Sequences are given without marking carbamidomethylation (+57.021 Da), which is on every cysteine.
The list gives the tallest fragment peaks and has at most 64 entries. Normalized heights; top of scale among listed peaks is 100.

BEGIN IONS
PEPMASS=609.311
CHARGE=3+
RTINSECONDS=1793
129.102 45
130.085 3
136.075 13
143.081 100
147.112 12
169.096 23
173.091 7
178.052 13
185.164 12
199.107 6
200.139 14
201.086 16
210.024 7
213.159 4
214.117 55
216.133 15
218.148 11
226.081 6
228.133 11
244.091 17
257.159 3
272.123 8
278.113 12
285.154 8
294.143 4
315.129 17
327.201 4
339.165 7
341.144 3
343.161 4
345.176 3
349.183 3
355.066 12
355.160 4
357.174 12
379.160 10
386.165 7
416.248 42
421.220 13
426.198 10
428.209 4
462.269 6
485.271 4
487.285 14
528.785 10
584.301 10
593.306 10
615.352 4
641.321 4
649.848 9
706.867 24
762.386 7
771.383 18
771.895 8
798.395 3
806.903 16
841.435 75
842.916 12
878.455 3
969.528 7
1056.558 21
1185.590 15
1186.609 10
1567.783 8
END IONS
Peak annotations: 147.112: y1+, 218.148: y2+, 416.248: y4+, 487.285: y5+, 615.352: y6+, 841.435: y8+, 421.220: y8++, 969.528: y9+, 485.271: y9++, 1056.558: y10+, 528.785: y10++, 1185.590: y11+, 593.306: y11++, 649.848: y12++, 706.867: y13++, 771.383: y14++, 806.903: y15++, 143.081: b2+, 214.117: b3+, 285.154: b4+, 641.321: b7+, 129.102: y1-H2O+, 130.085: y1-NH3+, 200.139: y2-H2O+, 584.301: y11-H2O++, 762.386: y14-H2O++, 798.395: y15-NH3++, 257.159: a4+, 169.096: internal-AP, 173.091: internal-TA, 199.107: internal-PT, 201.086: internal-AE, 216.133: internal-SK, 226.081: internal-EN-H2O, 228.133: internal-NL, 244.091: internal-EN, 272.123: internal-AAE, 315.129: internal-AEN, 339.165: internal-ENL-H2O, 343.161: internal-AAAE, 345.176: internal-ESK, 355.160: internal-PEQ, 357.174: internal-ENL, 386.165: internal-AAEN, 426.198: internal-PEQA, 428.209: internal-AENL
Assignment: AAAAENLESKPEQAPTAK [0.99]
Elemental formula: C77H128N22O29; Calculated monoisotopic mass: 1824.9218 Da; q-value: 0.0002

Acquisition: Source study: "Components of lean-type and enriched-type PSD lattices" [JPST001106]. Synaptic plasma membrane treated with octylglucoside; chloroform/methanol precipitation; MPEX PTS-soluble and insoluble fractions; reduction, alkylation, trypsin digestion; C18 cleanup; Easy nLC1000 with Q Exactive Plus; Mascot search against rat SwissProt. The sample: organism: Rattus norvegicus. Proteins were cut into peptides with trypsin. Fragmented by HCD.